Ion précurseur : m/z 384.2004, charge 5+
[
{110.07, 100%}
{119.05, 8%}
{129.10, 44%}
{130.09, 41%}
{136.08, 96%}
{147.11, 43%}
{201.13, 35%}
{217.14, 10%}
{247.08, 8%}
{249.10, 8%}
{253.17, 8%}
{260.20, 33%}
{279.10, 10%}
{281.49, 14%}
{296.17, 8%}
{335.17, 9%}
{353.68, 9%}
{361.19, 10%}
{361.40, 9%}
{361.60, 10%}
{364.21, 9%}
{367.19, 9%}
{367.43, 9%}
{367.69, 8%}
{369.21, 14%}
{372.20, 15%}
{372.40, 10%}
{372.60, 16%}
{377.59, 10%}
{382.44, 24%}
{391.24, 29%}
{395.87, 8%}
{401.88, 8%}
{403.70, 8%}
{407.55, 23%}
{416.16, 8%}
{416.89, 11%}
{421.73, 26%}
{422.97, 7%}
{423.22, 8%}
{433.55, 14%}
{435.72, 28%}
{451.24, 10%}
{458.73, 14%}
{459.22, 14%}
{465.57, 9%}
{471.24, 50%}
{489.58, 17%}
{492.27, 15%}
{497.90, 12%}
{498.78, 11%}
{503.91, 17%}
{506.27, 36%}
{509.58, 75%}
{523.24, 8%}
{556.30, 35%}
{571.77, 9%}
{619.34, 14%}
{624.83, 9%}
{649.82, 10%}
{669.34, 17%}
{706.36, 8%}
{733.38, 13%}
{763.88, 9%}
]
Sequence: DLRPHNHLQHYDMLK, confident
Modifications: none
Theoretical neutral mass: 1915.9475 Da
Taxon: Homo sapiens
Order taken from the database: L2-H5
Assignments:
y1: 147.11
y2: 260.20
y3: 391.24
y4: 506.27
y5: 669.34
y5++: 335.17
y6++: 403.70
y10++: 649.82
y10+++: 433.55
y14^5: 361.19
b5: 619.34
b6: 733.38
b6++: 367.19
b7++: 435.72
b8++: 492.27
b9++: 556.30
b10++: 624.83
b10+++: 416.89
b11++: 706.36
b11+++: 471.24
b12++: 763.88
b12+++: 509.58
y1-H2O: 129.10
y1-NH3: 130.09
y7-H2O++: 458.73
y7-NH3++: 459.22
a2: 201.13
internal-DM: 247.08
internal-YD: 279.10
internal-HYD: 416.16
Imm-H: 110.07
Imm-Y: 136.08
y14^5 13C: 361.40
y14^5 13C2: 361.60

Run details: Taxonomy: Homo sapiens. The fragmentation method was HCD.